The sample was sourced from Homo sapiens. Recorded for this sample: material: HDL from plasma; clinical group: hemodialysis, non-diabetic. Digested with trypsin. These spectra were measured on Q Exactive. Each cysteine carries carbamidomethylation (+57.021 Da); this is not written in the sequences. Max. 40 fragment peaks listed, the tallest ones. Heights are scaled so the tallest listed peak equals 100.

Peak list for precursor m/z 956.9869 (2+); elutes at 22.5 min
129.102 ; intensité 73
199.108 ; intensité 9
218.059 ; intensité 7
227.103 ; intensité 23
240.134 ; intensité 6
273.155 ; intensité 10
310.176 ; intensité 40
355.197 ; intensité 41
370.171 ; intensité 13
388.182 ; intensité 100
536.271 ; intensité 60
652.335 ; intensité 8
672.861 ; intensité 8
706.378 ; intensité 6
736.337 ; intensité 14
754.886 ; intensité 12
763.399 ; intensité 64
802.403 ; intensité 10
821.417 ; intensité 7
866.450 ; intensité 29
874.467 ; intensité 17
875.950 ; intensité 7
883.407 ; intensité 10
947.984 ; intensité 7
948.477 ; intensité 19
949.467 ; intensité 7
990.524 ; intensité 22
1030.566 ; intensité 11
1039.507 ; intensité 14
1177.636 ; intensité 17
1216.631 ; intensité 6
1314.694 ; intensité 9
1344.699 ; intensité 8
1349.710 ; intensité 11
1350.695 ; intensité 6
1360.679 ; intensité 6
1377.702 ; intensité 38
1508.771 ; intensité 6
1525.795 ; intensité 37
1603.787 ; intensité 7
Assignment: SGKDPNHFRPAGLPEKY
P(correct): 99%
Chemical formula: C86H129N25O25 | Calculated mass: 1911.9591 Da | Mass error: +0.1 ppm | Explained intensity: 81% | Backbone bonds with an ion: 10 of 16 | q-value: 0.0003 | Protein match: Serum amyloid A-1 protein (SAA1, P0DJI8) | Organism: Homo sapiens | Precursor neutral mass: 1911.959 Da | Residues whose order the peaks leave open: S1-K3, P5-N6, P10-A11, G12-L13, P14-E15
Assigned peaks:
internal PE-CO: 199.108
internal PE: 227.103
b3: 273.155
y2: 310.176
internal PEK: 355.197
b4-H2O: 370.171
b4: 388.182
y4: 536.271
internal PNHFR: 652.335
y6: 706.378
b7: 736.337
y13-NH3 2+: 754.886
y13 2+: 763.399
b15 2+: 802.403
b16 2+: 866.450
y8: 874.467
y15-H2O 2+: 875.950
b8: 883.407
precursor-H2O 2+: 947.984
precursor-NH3 2+: 948.477
y9: 1030.566
b9: 1039.507
y10: 1177.636
y11: 1314.694
a13: 1349.710
b13-NH3: 1360.679
b13: 1377.702
y13-NH3: 1508.771
y13: 1525.795
b15: 1603.787